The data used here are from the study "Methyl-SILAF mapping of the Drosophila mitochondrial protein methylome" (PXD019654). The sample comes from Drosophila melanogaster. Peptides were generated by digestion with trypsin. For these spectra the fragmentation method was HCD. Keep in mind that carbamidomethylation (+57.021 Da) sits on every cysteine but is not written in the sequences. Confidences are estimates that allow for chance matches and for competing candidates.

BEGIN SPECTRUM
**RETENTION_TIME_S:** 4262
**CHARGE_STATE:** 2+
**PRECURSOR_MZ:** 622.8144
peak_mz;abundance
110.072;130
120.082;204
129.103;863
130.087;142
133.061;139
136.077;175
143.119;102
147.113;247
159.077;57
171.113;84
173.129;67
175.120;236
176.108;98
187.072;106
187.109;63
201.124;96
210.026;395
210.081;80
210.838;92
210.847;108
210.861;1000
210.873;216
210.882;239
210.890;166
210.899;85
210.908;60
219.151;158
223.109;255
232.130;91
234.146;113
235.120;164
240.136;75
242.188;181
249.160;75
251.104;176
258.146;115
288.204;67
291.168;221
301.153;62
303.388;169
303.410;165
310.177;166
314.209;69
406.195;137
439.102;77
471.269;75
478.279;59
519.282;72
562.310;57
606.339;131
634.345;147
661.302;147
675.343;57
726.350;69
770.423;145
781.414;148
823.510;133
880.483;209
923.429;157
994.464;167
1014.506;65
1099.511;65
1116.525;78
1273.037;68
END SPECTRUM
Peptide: KGDYYVLN(+0.98)GSK - very high, 99%
Modified residues: deamidation on N8; Share of listed intensity explained: 25%; Backbone bonds with an ion: 8 of 10; Protein: Isovaleryl-CoA dehydrogenase, mitochondrial (Ivd, Q9VSL9); Location: 180-190; Species: Drosophila melanogaster; Measured neutral mass: 1243.614 Da
Peak assignments: [(129.103, "y(1)-H2O"), (130.087, "y(1)-NH3"), (136.077, "Imm-Y"), (147.113, "y(1)"), (234.146, "y(2)"), (291.168, "y(3)"), (301.153, "b(3)"), (406.195, "y(4)"), (519.282, "y(5)"), (726.350, "b(6)"), (781.414, "y(7)"), (994.464, "b(9)-NH3"), (1116.525, "y(10)")]